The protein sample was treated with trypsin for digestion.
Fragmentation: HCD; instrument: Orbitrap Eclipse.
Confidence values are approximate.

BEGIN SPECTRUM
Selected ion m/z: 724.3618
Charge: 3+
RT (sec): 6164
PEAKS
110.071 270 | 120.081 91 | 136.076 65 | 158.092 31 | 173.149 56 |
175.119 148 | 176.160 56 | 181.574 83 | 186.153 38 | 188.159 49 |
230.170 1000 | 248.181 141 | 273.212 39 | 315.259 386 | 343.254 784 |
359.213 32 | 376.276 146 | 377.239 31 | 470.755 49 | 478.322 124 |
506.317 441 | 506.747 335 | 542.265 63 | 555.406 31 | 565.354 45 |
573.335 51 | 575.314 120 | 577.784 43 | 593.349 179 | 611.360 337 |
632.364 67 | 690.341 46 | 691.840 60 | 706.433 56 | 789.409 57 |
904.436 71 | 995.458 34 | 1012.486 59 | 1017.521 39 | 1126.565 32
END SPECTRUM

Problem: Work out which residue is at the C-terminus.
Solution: R, that is, arginine.

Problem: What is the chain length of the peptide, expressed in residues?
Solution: It has 17 residues.

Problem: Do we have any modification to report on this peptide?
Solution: Yes, as follows: a TMT 6/10/11-plex tag on the N-terminus and carbamidomethylation on C5.

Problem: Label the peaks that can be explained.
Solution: 120.081 immonium F; 158.092 y1-NH3; 175.119 y1; 230.170 intact tag; 506.747 b6++; 542.265 b7++; 573.335 b3-NH3; 575.314 y5; 577.784 b8++; 690.341 y6; 691.840 b10++; 789.409 y7; 904.436 y8; 995.458 b6-NH3; 1012.486 b6; 1017.521 y9

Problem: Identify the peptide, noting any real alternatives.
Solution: [TMT6plex]-RGFFC[Carbamidomethyl]DAALDVDGETLR (99%)

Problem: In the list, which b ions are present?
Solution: b6, b7, b8 and b10.

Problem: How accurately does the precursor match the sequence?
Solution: Calculated m/z: 724.3633; error: -2.0 ppm.